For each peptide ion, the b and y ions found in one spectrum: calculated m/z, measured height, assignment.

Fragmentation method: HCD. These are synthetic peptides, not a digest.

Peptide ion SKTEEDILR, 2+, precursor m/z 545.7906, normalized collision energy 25
875.447, int 100 = y7
216.134, int 52 = b2
774.399, int 21 = y6
645.357, int 12 = y5
502.275, int 11 = y8 2+
317.182, int 8 = b3
401.287, int 8 = y3
516.314, int 7 = y4
175.119, int 6 = y1
690.294, int 4 = b6
288.203, int 3 = y2
446.225, int 3 = b4
575.267, int 3 = b5
438.227, int 2 = y7 2+
916.462, int 2 = b8

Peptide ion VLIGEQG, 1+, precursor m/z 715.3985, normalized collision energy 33
213.160, int 100 = b2
204.098, int 65 = y2
503.246, int 22 = y5
390.162, int 13 = y4
383.265, int 10 = b4
326.244, int 9 = b3
512.308, int 8 = b5
333.140, int 7 = y3
616.330, int 4 = y6
640.366, int 4 = b6

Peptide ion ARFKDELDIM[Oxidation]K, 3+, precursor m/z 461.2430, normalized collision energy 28
488.248, int 100 = b8 2+
522.259, int 70 = y4
309.672, int 57 = b5 2+
635.343, int 39 = y5
374.193, int 35 = b6 2+
503.309, int 35 = b4
147.113, int 30 = y1
294.148, int 30 = y2
407.232, int 30 = y3
430.735, int 30 = b7 2+
544.790, int 30 = b9 2+
618.336, int 30 = b5
747.378, int 26 = b6
975.489, int 22 = b8
228.146, int 17 = b2
375.214, int 13 = b3
764.386, int 13 = y6
860.462, int 9 = b7
879.413, int 9 = y7
252.158, int 4 = b4 2+
318.175, int 4 = y5 2+
577.792, int 4 = y9 2+

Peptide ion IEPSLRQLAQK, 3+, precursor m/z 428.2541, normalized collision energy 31
520.814, int 100 = y9 2+
147.113, int 28 = y1
243.134, int 20 = b2
472.288, int 11 = y8 2+
585.336, int 11 = y10 2+
428.772, int 10 = y7 2+
275.171, int 4 = y2
346.208, int 4 = y3
943.568, int 3 = y8
294.179, int 2 = y5 2+
856.536, int 2 = y7
696.404, int 1 = b6